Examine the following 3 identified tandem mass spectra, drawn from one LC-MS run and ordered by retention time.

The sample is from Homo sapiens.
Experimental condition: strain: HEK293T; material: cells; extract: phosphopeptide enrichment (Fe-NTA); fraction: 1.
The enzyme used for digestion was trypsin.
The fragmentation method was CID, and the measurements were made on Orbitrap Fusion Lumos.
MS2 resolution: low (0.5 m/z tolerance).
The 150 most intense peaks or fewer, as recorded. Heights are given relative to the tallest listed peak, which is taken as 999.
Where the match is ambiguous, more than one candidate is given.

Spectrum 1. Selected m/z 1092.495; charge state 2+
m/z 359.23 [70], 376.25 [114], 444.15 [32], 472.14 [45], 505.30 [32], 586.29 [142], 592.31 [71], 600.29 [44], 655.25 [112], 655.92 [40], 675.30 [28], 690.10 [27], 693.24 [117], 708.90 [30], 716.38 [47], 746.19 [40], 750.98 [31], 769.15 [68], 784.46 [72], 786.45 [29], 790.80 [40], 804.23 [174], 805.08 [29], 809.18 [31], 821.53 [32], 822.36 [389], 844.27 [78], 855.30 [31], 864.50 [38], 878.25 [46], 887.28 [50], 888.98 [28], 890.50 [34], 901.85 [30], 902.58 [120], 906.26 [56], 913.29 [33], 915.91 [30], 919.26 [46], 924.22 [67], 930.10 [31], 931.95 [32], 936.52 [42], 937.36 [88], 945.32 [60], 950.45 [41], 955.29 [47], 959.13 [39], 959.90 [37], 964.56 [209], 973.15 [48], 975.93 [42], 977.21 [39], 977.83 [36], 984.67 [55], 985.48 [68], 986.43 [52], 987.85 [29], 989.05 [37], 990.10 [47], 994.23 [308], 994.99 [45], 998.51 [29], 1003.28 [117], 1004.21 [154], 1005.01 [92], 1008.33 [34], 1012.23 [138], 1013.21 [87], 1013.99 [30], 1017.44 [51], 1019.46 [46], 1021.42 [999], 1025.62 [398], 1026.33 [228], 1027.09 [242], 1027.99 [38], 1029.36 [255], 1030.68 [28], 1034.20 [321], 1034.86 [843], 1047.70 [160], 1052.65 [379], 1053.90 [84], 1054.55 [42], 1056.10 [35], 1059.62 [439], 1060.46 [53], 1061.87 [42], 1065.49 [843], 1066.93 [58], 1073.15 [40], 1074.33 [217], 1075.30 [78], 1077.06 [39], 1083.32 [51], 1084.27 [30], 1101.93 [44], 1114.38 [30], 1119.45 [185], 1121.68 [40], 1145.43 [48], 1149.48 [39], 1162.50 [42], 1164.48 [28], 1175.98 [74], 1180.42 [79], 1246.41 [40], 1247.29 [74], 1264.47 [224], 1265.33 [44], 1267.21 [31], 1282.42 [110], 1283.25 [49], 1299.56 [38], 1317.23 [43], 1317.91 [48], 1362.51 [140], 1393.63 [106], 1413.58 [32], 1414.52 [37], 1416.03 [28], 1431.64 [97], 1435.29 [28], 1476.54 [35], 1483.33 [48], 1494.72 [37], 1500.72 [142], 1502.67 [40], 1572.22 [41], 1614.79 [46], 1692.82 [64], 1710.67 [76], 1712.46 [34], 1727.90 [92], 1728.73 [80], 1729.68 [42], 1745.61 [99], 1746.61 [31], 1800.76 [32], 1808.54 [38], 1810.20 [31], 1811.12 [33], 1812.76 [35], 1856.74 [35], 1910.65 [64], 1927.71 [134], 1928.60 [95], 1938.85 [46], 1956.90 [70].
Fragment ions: {"376.25": "y_1+ +K(tmt)", "505.30": "y_2+ +E", "592.31": "y_3+ +S", "693.24": "y_4+ +T", "822.36": "y_5+ +E", "937.36": "y_6+ +D", "1065.49": "y_8+ +GA", "1180.42": "y_9+ +D", "1431.64": "y_11+ +NH", "586.29": "b_3+ +(tmt)-ELN", "1004.21": "b_6+ +S(ph)NH", "1119.45": "b_7+ +D", "1362.51": "b_10+ +GAD", "675.30": "y_4-H2O+", "1162.50": "y_9-H2O+", "1299.56": "y_10-H2O+", "1413.58": "y_11-H2O+", "1500.72": "y_12-H3PO4+", "1614.79": "y_13-H3PO4+", "1727.90": "y_14-H3PO4+", "655.25": "b_4-H3PO4+", "1021.42": "b_7-H3PO4+", "1149.48": "b_9-H3PO4+", "1264.47": "b_10-H3PO4+", "1393.63": "b_11-H3PO4+", "1494.72": "b_12-H3PO4+", "1710.67": "b_14-H3PO4+", "1265.33": "b_10-H3PO4+ isotope", "1728.73": "y_14-H3PO4+ isotope"}
Potential peptides:
1) (tmt)-ELNS(ph)NHDGADETSEK(tmt), almost certain, 99%
Intensity explained: 33%
Bonds covered: 10 of 14
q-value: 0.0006
Species: Homo sapiens

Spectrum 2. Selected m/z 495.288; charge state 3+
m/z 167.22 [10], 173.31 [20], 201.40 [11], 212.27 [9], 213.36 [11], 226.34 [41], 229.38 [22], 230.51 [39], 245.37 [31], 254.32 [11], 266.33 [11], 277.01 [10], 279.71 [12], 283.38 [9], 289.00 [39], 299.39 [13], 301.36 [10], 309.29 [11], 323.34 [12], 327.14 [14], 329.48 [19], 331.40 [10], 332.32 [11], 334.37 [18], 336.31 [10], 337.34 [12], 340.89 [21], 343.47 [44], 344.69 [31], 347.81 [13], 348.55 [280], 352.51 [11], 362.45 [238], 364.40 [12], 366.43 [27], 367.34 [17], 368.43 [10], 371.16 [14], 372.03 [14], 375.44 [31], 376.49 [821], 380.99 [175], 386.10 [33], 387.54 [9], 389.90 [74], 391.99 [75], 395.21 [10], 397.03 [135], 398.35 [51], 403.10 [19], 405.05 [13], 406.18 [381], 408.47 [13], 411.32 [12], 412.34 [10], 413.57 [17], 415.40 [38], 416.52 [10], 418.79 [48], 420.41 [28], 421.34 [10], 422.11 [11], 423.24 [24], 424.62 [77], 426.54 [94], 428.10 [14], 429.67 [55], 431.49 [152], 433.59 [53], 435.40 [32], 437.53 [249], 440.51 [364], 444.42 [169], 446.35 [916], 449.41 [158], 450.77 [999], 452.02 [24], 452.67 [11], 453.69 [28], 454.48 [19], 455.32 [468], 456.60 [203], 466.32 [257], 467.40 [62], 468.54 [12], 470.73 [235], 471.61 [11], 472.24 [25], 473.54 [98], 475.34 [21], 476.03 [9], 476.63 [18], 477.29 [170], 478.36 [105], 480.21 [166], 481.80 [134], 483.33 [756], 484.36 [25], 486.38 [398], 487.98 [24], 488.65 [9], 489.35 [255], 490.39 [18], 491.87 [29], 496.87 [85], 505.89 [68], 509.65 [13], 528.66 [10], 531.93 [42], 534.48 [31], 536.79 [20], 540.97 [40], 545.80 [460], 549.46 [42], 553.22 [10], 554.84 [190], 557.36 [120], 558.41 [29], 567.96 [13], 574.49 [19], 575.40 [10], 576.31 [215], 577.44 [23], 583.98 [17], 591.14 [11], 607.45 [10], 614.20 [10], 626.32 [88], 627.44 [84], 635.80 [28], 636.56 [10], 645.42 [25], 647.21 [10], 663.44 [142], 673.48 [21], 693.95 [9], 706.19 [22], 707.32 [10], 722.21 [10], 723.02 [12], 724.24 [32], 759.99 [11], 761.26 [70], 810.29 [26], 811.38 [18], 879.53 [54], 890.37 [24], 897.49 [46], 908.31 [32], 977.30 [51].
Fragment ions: {"376.49": "y_1+ +K(tmt)", "489.35": "y_2+ +I", "576.31": "y_3+ +S", "663.44": "y_4+ +S", "380.99": "y_5++ +P", "444.42": "b_2+ +(tmt)-TL", "557.36": "b_3+ +L", "554.84": "b_8++", "415.40": "y_6-H3PO4++", "626.32": "b_4-H3PO4+", "362.45": "b_5-H3PO4++", "406.18": "b_6-H3PO4++", "897.49": "b_7-H3PO4+", "449.41": "b_7-H3PO4++", "545.80": "b_8-H2O++", "490.39": "y_2+ isotope"}
Potential peptides:
1) (tmt)-TLLS(ph)PSSIK(tmt), almost certain, 98%
Intensity explained: 28%
Bonds covered: 7 of 8
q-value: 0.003
Species: Homo sapiens

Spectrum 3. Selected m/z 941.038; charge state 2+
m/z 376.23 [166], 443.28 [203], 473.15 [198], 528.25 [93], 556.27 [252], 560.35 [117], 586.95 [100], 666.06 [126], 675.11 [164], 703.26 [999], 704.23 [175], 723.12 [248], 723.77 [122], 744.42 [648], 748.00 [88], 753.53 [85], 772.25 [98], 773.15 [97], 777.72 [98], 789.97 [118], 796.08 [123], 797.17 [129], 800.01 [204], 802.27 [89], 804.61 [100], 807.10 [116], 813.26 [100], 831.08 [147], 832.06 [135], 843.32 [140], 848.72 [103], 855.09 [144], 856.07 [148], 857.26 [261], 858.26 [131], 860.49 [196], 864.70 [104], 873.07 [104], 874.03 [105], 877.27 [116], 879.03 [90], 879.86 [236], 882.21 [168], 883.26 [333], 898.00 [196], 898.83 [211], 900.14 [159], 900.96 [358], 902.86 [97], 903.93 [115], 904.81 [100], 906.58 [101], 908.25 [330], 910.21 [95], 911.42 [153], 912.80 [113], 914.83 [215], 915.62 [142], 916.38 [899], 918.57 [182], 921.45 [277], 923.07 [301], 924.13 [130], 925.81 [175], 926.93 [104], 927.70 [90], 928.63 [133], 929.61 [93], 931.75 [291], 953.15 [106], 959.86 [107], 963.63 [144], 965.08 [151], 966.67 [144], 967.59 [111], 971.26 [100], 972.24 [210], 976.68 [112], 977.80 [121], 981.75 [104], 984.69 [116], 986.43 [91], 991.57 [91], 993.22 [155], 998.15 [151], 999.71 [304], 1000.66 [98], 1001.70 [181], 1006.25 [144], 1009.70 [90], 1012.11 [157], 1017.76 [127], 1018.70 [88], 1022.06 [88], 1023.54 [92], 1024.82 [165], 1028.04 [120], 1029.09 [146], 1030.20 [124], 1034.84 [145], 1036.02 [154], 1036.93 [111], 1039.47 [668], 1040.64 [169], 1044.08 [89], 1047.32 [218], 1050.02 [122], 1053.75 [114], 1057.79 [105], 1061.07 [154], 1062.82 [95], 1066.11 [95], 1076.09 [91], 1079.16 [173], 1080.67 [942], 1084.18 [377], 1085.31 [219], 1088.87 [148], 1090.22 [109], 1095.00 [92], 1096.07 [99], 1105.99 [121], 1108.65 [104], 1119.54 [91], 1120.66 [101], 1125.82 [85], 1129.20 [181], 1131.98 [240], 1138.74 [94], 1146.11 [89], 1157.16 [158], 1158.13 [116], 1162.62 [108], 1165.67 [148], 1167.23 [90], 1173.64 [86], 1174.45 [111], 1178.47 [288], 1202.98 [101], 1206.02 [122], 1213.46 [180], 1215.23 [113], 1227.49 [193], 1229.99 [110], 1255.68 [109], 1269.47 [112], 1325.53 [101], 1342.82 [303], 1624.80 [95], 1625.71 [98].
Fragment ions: {"376.23": "y_1+ +K(tmt)", "560.35": "y_3+ +AL", "744.42": "y_5+ +PS", "911.42": "y_6+ +S(ph)", "1178.47": "y_9+ +PGL", "1325.53": "y_10+ +F", "556.27": "b_3+ +(tmt)-VNL", "703.26": "b_4+ +F", "1080.67": "y_9-H3PO4+", "1227.49": "y_10-H3PO4+", "1039.47": "b_8-H3PO4+", "528.25": "a_3+", "704.23": "b_4+ isotope", "1040.64": "b_8-H3PO4+ isotope"}
Potential peptides:
1) (tmt)-VNLFPGLS(ph)PSALK(tmt), almost certain, 98%
Intensity explained: 20%
Bonds covered: 6 of 12
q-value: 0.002
Species: Homo sapiens